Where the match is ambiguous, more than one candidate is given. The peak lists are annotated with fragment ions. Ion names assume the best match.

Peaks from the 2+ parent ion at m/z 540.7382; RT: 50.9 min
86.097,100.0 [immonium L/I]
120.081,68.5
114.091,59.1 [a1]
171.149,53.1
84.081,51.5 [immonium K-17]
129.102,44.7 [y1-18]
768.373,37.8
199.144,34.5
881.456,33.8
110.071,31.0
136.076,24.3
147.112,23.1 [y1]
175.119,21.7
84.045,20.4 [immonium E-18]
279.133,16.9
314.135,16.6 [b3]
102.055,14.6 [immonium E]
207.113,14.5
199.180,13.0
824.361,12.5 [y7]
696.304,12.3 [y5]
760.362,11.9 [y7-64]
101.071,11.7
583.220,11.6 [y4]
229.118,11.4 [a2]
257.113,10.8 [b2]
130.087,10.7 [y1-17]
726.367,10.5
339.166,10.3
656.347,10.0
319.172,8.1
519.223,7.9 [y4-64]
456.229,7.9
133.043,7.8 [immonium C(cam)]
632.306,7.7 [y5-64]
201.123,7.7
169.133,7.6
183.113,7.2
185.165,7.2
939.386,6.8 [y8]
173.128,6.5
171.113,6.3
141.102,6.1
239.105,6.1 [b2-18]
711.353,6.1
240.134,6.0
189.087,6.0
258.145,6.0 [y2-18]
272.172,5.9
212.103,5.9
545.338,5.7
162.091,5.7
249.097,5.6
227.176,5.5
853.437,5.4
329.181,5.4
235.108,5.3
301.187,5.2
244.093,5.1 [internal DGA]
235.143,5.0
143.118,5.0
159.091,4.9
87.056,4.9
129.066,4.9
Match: (+42.01)-VDGALC(+57.02)M(+15.99)EK
Match probability: 75%
Observed mass: 1079.462 Da

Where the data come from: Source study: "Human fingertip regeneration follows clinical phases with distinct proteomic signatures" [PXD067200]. Sample from Homo sapiens. The sample: material: wound fluid; clinical group: fingertip amputation wound; treatment: silicone finger cap. The proteins had been digested by trypsin. Tandem mass spectra were obtained on Q Exactive HF.